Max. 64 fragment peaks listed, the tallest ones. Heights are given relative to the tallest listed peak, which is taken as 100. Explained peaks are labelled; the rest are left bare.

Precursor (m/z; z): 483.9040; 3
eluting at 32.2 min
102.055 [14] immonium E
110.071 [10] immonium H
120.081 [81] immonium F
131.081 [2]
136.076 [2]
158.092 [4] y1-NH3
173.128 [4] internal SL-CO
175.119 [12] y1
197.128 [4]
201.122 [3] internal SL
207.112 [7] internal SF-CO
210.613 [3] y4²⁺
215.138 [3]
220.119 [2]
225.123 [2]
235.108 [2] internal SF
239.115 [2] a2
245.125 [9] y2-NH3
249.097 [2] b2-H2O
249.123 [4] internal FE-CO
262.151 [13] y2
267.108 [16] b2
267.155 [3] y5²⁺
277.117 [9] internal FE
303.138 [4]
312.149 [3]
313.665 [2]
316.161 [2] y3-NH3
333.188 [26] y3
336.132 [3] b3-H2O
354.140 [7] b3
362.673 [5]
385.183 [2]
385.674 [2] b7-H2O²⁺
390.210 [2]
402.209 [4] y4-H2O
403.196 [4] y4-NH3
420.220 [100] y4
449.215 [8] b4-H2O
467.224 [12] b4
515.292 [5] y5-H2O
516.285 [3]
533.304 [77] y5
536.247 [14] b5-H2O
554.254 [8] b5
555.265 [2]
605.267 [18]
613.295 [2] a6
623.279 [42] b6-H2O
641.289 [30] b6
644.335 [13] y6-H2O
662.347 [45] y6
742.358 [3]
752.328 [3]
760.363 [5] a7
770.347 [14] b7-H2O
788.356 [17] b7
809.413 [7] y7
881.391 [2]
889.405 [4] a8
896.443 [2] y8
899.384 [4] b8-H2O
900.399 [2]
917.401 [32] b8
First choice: HESLSSFELSASR [very high, 99%]
Formula: C61H96N18O23; Calculated monoisotopic mass: 1448.6896 Da; Precursor error: +0.4 ppm; Explained intensity: 91%; Residues the ladder does not order: H1-E2

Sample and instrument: Sample details: run type: standard. The fragmentation method was HCD. Sample: chemically synthesised peptides.